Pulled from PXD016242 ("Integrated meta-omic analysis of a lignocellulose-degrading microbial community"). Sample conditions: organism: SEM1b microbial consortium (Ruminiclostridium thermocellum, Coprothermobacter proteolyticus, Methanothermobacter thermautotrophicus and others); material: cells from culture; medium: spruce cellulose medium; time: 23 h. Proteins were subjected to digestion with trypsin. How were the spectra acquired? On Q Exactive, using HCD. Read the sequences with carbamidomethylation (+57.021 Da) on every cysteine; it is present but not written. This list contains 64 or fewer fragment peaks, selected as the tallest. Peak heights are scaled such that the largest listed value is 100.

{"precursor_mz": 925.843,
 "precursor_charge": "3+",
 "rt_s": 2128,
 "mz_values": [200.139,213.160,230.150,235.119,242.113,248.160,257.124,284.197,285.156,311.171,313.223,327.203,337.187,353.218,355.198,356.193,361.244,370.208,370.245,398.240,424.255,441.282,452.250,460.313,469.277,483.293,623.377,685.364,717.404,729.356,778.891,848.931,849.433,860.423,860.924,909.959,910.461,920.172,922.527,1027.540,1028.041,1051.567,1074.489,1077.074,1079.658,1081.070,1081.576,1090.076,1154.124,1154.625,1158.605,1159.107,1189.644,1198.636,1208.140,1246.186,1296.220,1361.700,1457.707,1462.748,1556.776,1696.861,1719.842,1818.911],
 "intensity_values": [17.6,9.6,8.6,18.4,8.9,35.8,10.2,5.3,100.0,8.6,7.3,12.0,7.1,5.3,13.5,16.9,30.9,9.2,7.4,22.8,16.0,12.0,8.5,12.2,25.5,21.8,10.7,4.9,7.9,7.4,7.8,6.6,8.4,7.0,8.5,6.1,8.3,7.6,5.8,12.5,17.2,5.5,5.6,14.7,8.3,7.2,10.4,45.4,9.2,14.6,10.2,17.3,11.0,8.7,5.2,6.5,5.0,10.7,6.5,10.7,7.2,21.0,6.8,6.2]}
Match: GQVLAKPGSIKPHTYFEAQ[Deamidated]VYVLTK, 95%
Molecular formula: C130H203N31O36
Calculated monoisotopic mass: 2774.5007 Da
Intensity explained: 79%
Cleavages seen: 15 of 24
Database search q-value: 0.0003
Source protein: Elongation factor Tu (tuf, A3DJ00)
Species: Acetivibrio thermocellus
Neutral mass: 2774.507 Da
Stretches of unproven order: G1-V3, P7-K11, P12-H13, A18-Q19, T24-K25
Matched peaks:
248.16 → y2
361.24 → y3
460.31 → y4
623.38 → y5
922.53 → y8
1051.57 → y9
1198.64 → y10
1361.70 → y11
1462.75 → y12
1696.86 → y14
848.93 → y14^2
1090.08 → y19^2
1154.12 → y20^2
1189.64 → y21^2
1246.19 → y22^2
285.16 → b3
398.24 → b4
469.28 → b5
1079.66 → b11
1027.54 → b19^2
1077.07 → b20^2
1158.61 → b21^2
1208.14 → b22^2
230.15 → y2-H2O
1081.07 → y19-H2O^2
452.25 → b5-NH3
370.25 → a4
441.28 → a5
920.17 → parent-NH3^3
200.14 → int(AK)
213.16 → int(VL)
235.12 → int(PH)
242.11 → int(PGS)
284.20 → int(VLA)
313.22 → int(LAK)
355.20 → int(PGSI)
370.21 → int(KPGS)
483.29 → int(PGSIK)
849.43 → y14^2 M+1
1028.04 → b19^2 M+1
1081.58 → y19-H2O^2 M+1
1154.63 → y20^2 M+1
1159.11 → b21^2 M+1